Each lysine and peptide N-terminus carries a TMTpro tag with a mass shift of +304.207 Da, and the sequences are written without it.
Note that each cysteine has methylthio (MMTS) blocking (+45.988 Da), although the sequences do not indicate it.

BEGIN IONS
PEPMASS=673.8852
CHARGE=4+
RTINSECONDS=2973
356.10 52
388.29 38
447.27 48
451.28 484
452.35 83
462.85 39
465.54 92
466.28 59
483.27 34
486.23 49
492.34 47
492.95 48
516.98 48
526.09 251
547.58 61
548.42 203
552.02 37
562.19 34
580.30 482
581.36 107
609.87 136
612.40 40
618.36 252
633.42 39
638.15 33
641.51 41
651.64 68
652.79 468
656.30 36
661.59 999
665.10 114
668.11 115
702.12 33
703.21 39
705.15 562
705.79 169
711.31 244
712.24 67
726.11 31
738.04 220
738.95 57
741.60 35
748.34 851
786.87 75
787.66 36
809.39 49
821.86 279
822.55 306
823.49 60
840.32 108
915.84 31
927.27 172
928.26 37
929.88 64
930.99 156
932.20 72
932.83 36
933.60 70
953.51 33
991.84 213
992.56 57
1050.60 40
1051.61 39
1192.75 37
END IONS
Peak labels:
ion	m/z
y1 +K	451.28
y2 +E	580.30
y3 +M	711.31
y4 +E	840.32
y5 +L	953.51
y6 +P	1050.60
y6++	526.09
y8++ +PA	609.87
b8++	738.04
b10++ +PA	821.86
b10+++	548.42
b12++ +PL	927.27
b12+++	618.36
b13++ +E	991.84
b13+++	661.59
b14+++ +M	705.15
b15+++ +E	748.34
y1 M+1	452.35
y2 M+1	581.36
y3 M+1	712.24
Matches:
#1 VKEAHETAPAPLEMEK - very high, 99%
PTMs: only the fixed ones
Explained intensity: 65%
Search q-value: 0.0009
Protein's organism: Homo sapiens
Stretches of unproven order: V1-A8, P9-A10

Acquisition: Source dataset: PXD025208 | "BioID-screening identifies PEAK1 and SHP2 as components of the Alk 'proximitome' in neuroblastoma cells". The specimen is from Homo sapiens. The sample: strain: neuroblastoma cell line expressing inducible ALK-BirA*; material: cells; extract: streptavidin pull-down of biotinylated proteins. The enzyme used for digestion was trypsin. The peptide ions were fragmented by CID; the mass spectrometer was Orbitrap Fusion Lumos. Low-resolution MS/MS; allow 0.5 m/z on fragment masses.